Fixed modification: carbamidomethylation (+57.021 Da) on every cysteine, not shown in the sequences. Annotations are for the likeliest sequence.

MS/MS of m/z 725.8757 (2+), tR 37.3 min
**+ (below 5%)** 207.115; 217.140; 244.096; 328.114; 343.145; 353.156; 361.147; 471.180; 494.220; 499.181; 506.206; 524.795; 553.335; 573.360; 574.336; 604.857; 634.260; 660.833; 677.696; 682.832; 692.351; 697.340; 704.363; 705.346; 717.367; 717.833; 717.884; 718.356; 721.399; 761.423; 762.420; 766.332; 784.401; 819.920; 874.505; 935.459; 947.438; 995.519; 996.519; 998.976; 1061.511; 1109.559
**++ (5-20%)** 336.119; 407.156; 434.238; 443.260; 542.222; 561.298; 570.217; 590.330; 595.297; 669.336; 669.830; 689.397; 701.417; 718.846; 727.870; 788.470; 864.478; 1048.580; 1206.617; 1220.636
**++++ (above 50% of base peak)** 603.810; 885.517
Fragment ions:
603.810	y10^2+
1206.617	y10
701.417	y6
595.297	y10-17^2+
669.336	y11^2+
864.478	y7
717.367	p-17^2+
573.360	y5
1109.559	y9
996.519	y8 13C
995.519	y8
634.260	int(PNMYQ)
506.206	int(PNMY)
ID: IMPNMYQAELLK - very strong
Mods: none | Chemical formula: C65H107N15O18S2 | Residues whose order the peaks leave open: A8-K12

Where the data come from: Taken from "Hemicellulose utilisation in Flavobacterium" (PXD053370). The sample derives from Flavobacterium sp. F52. Sample conditions: material: whole cells; medium: minimal A medium with glucose. Proteolytic enzyme: trypsin. For these measurements the instrument was Orbitrap Fusion.